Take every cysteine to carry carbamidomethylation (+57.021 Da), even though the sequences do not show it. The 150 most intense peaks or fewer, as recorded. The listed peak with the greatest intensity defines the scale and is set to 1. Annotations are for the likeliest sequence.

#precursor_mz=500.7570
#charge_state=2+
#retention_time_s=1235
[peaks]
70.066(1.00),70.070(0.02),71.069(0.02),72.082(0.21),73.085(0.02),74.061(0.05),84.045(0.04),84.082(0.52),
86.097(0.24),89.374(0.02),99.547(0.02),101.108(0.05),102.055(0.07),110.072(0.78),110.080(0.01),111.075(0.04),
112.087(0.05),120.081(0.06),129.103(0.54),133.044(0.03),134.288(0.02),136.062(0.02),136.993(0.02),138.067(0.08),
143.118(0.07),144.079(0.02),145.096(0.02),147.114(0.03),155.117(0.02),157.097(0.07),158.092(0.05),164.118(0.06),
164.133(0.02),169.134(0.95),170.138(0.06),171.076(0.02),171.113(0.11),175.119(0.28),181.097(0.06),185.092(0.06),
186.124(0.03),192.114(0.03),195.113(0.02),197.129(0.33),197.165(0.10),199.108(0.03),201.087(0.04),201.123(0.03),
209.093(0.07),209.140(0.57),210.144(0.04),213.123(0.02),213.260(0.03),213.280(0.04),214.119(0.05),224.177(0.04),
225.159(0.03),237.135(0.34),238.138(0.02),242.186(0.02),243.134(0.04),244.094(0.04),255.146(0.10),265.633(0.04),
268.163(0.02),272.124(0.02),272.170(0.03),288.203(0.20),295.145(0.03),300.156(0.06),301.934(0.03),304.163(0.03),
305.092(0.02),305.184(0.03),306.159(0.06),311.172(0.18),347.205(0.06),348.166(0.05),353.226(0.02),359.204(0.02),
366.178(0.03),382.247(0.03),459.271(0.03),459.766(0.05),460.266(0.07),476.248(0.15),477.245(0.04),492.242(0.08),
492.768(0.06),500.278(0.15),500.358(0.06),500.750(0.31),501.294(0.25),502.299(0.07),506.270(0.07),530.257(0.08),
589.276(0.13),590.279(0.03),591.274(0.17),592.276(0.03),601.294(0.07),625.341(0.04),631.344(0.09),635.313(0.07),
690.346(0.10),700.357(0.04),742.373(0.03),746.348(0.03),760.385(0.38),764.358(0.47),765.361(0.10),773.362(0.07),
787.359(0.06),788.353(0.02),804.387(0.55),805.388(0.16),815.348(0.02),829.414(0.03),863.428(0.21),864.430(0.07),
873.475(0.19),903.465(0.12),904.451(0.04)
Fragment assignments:
175.119 y1 +R
347.205 y3 +AT
476.248 y4 +E
591.274 y5 +D
690.346 y6 +V
804.387 y7 +N
197.129 b2 +PV
311.172 b3 +N
158.092 y1-17
787.359 y7-17
169.134 a2
492.242 precursor-17^2+
70.066 Imm-P
72.082 Imm-V
74.061 Imm-T
84.045 Imm-E-18
102.055 Imm-E
112.087 Imm-R-17
71.069 Imm-P iso1
73.085 Imm-V iso1
170.138 a2 iso1
592.276 y5 iso1
805.388 y7 iso1
First choice: PVNVDEATR, 0.99
Chemical formula: C41H69N13O16
Precursor mass error: +0.9 ppm
Organism: Homo sapiens
Measured neutral mass: 999.499 Da
Order not fixed by the main ion series: P1-V2, A7-T8

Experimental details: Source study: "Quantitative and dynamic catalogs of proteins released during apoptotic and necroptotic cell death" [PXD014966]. Species: Homo sapiens. Recorded for this sample: treatment: vehicle (DMSO); time: 7 h; method: label-free. Proteins were proteolysed with trypsin. Method used for fragmentation: HCD.